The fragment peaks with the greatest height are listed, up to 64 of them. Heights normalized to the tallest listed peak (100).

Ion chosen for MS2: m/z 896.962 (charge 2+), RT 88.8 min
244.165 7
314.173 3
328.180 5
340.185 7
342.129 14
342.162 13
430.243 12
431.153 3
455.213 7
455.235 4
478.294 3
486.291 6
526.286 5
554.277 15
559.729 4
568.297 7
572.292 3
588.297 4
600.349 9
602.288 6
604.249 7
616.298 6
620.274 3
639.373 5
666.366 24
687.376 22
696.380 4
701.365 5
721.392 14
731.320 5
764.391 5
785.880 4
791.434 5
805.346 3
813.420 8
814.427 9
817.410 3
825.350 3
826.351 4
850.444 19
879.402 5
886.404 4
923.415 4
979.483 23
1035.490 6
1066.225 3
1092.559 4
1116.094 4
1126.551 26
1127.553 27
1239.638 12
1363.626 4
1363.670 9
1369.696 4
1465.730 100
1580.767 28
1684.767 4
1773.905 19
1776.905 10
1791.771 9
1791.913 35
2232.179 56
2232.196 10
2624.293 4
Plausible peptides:
1. LVDPEIFEYSGIWPK [secure, 99%]
Elemental formula: C87H125N17O24
Theoretical neutral mass: 1791.9083 Da
Explained intensity: 51%
Backbone bonds with an ion: 10 of 14
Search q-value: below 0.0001
Observed mass: 1791.909 Da
Stretches of unproven order: L1-V2, P4-E5, G11-I12, P14-K15
Ion assignments: y12+ = 1465.73, y13+ = 1580.77, y9+ isotope = 1127.55, y9+ = 1126.55, y8+ = 979.48, y6+ = 687.38, y7+ = 850.44, b5+ = 554.28, internal DPE = 342.13, y10+ = 1239.64, y3+ = 430.24, b12+ = 1363.67, y5+ = 600.35, b7+ = 814.43, internal PEI = 340.19, internal DPEI = 455.21, y2+ = 244.17, internal PEIFE = 616.30, b3+ = 328.18, a5+ = 526.29

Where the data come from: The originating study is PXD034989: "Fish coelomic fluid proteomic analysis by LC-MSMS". Proteolysis: trypsin. Spectra from timsTOF Pro.